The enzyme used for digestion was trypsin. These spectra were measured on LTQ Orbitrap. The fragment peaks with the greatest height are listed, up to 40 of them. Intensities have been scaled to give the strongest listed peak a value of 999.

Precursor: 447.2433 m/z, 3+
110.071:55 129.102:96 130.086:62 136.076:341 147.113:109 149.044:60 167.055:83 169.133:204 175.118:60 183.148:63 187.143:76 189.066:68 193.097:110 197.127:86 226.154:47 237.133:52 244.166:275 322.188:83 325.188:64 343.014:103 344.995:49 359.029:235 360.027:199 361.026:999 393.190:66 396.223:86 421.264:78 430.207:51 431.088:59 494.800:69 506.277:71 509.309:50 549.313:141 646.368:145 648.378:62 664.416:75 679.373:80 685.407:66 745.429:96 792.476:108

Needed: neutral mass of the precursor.
The m/z less the proton mass (1.00728), all multiplied by 3, is 1338.708 Da.

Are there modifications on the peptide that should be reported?
No reportable modification.

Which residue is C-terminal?
Lysine, K.

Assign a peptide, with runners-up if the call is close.
MGYPVQAIHVPK
Assignment confidence: very high

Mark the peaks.
y1 147.113, y2 244.166, y6 664.416, y7 792.476, y9++ 494.800, b2 189.066, y1-H2O 129.102, y1-NH3 130.086, y2-H2O 226.154, int AIH 322.188, int PVQ 325.188, int PVQA 396.223, int PVQAI 509.309, int PVQAIH 646.368, immonium H 110.071, immonium Y 136.076

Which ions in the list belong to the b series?
b2.

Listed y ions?
y1, y2, y6, y7 and y9.

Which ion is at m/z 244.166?
The peak at m/z 244.166 belongs to y2, i.e. the last 2 residues (PK), charge 1+.